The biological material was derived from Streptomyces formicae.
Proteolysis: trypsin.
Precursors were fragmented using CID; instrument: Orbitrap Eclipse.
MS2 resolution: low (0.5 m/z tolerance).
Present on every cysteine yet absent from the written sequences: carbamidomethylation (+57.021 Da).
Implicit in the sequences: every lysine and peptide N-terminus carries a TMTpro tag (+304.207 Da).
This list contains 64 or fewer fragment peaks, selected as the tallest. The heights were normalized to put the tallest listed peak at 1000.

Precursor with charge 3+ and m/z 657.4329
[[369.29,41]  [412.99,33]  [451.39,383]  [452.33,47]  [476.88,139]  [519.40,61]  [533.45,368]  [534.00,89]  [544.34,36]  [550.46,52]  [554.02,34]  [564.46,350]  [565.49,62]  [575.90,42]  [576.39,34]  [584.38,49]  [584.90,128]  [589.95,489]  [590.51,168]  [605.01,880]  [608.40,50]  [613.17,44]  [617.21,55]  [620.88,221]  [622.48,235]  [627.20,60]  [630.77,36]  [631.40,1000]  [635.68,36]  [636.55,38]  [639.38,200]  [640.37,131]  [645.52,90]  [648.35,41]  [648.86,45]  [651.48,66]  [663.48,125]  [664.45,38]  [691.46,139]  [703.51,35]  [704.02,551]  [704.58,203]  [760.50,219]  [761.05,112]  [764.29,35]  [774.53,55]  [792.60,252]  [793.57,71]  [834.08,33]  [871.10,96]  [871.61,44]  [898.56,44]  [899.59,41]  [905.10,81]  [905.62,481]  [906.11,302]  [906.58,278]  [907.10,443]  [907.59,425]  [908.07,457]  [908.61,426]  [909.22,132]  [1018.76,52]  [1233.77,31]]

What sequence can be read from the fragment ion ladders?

The precursor appears at m/z 657.4329 with charge 3+; its neutral mass is 1969.277 Da.

From a start of water plus a proton (19.018), the y ions read from the C-terminal end:
y1 451.39: +432.37 = K(+304.21)
y2 564.46: +113.07 = L/I
y3 663.48: +99.02 = V
y4 792.60: +129.12 = E
y5 905.62: +113.02 = L/I
y6 1018.76: +113.14 = L/I
y8 1233.77: +215.01 = a gap that may be N + T, or Q + S (this step gives no order)
What remains between the final y ion and the whole peptide (MH+)? 736.51 = K(+304.21) with the terminal +304.21

Putting the steps together: K<gap 215.01>LLEVLK. This is not a full sequence. Mass does not tell L from I, so L stands for either.

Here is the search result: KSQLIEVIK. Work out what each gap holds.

The gap of 215.01 is SQ, calculated 215.091.
Its calculated mass is 1969.276 Da, and the precursor gives 1969.277.

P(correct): 0.99
Identified fragments:
m/z 369.29: b1++
m/z 412.99: b2++
m/z 451.39: y1+
m/z 452.33: y1+ M+1
m/z 476.88: b3++
m/z 533.45: b4++
m/z 564.46: y2+
m/z 565.49: y2+ M+1
m/z 589.95: b5++
m/z 645.52: y3-H2O+ or b6-H2O++
m/z 663.48: y3+
m/z 664.45: y3+ M+1
m/z 704.02: b7++
m/z 760.50: b8++
m/z 774.53: y4-H2O+
m/z 792.60: y4+
m/z 793.57: y4+ M+1
m/z 905.62: y5+
m/z 1018.76: y6+
m/z 1233.77: y8+